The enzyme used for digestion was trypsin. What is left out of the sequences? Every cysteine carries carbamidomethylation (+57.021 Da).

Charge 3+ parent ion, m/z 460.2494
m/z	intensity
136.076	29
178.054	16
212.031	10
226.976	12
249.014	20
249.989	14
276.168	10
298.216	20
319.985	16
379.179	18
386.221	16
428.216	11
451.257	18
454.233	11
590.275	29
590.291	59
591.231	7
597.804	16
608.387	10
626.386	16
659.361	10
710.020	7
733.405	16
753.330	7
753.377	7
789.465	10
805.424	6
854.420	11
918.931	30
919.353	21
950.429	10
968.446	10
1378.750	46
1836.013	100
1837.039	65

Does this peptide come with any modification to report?
No modifications to list.

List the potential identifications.
1. AIIINTYEGQTR [99%]

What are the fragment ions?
[(136.076, "Y immonium"), (276.168, "y2"), (298.216, "b3"), (386.221, "y3-H2O"), (590.291, "y5"), (597.804, "y10++"), (608.387, "b6-H2O"), (626.386, "b6"), (789.465, "b7"), (950.429, "y8-H2O"), (968.446, "y8")]

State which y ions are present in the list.
y2, y5, y8 and y10.